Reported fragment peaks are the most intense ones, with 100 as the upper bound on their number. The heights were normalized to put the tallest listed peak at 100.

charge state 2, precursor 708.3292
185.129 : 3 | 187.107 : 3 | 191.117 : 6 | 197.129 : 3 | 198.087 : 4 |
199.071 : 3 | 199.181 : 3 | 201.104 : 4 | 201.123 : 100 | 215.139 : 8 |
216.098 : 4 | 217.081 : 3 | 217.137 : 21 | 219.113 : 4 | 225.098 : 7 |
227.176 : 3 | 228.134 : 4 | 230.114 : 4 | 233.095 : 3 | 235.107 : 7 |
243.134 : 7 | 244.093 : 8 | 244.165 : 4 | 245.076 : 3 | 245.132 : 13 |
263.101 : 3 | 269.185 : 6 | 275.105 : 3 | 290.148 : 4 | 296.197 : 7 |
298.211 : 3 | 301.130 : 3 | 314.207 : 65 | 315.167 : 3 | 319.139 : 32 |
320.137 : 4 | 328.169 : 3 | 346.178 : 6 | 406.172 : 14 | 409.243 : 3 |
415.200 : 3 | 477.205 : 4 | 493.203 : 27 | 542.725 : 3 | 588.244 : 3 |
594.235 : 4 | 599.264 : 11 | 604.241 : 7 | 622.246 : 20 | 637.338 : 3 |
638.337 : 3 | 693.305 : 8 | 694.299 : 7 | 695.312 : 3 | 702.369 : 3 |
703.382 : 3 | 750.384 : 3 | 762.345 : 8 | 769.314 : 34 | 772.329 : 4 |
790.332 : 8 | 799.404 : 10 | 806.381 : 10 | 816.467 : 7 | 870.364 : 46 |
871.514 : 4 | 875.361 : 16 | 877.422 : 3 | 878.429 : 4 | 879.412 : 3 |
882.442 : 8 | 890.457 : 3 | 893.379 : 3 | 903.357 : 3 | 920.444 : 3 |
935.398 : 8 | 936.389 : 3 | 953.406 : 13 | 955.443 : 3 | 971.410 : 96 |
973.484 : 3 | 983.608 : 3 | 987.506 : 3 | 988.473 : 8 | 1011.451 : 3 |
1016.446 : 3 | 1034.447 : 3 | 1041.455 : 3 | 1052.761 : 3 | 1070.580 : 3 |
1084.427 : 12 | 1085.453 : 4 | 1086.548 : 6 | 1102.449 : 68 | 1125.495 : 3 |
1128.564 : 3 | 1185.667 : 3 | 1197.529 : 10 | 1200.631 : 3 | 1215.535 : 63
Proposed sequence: SILMTTFESSHY
P(correct): 0.99
Modifications: none
Calculated mass: 1414.6439 Da
Error: -0.0 ppm
Bonds covered: 9 of 11
Source protein: DNA damage-binding protein 1 (DDB1, Q16531)
Taxon: Homo sapiens
Peak annotations: 199.07 int(ES-H2O) | 199.18 int(IL-CO) | 201.12 b2 | 217.08 int(ES) | 217.14 int(LM-CO) | 225.10 int(SH) | 227.18 int(IL) | 233.10 int(MT) | 245.13 int(LM) | 296.20 b3-H2O | 301.13 y2-H2O | 314.21 b3 | 319.14 y2 | 328.17 int(LMT-H2O) | 346.18 int(LMT) | 406.17 y3 | 477.21 y8-H2O²⁺ | 493.20 y4 | 542.73 y9-H2O²⁺ | 599.26 y10-H2O²⁺ | 604.24 y5-H2O | 622.25 y5 | 769.31 y6 | 870.36 y7 | 953.41 y8-H2O | 971.41 y8 | 1102.45 y9 | 1197.53 y10-H2O | 1215.54 y10

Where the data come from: Species sampled: Homo sapiens. Fragmentation by HCD.